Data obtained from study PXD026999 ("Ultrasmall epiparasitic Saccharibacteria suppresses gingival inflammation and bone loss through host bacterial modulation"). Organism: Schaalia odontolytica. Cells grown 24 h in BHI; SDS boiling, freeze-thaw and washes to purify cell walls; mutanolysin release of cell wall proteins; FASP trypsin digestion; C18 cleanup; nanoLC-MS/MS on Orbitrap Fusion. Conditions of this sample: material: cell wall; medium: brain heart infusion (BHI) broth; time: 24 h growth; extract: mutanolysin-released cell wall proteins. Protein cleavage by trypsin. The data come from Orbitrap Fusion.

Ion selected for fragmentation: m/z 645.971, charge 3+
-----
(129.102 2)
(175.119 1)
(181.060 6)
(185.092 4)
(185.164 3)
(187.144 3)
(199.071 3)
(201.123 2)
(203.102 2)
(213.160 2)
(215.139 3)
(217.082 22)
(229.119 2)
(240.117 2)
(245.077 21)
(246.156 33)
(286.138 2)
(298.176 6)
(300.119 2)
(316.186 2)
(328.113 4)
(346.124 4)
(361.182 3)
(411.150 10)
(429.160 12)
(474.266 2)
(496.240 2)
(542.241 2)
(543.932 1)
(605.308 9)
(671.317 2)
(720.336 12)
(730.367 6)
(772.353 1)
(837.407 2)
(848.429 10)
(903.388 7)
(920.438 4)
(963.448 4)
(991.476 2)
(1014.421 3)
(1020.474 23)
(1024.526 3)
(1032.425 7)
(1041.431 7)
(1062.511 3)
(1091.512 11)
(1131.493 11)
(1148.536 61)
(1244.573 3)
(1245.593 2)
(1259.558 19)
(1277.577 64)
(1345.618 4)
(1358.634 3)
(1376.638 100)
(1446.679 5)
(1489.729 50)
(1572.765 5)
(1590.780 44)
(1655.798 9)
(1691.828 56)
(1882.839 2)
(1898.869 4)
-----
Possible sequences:
- DETTIVEGAGDKDMLDAR [very strong, 99%]
Formula: C78H130N22O33S | Explained intensity: 84% | Bond coverage: 16 of 17 | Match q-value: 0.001
Fragment ions: [(175.119, "y1"), (246.156, "y2"), (361.182, "y3"), (474.266, "y4"), (605.308, "y5"), (720.336, "y6"), (848.429, "y7"), (963.448, "y8"), (1020.474, "y9"), (1091.512, "y10"), (1148.536, "y11"), (1277.577, "y12"), (1376.638, "y13"), (1489.729, "y14"), (1590.780, "y15"), (1691.828, "y16"), (245.077, "b2"), (346.124, "b3"), (1259.558, "y12-H2O"), (1358.634, "y13-H2O"), (1572.765, "y15-H2O"), (837.407, "y16-H2O++"), (328.113, "b3-H2O"), (429.160, "b4-H2O"), (542.241, "b5-H2O"), (217.082, "a2"), (185.092, "int(TT-H2O)"), (185.164, "int(IV-CO)"), (187.144, "int(TI-CO)"), (201.123, "int(VE-CO)"), (203.102, "int(TT)"), (213.160, "int(IV)"), (215.139, "int(TI)"), (229.119, "int(VE)"), (286.138, "int(VEG)"), (298.176, "int(TTI-H2O)"), (316.186, "int(TTI)")]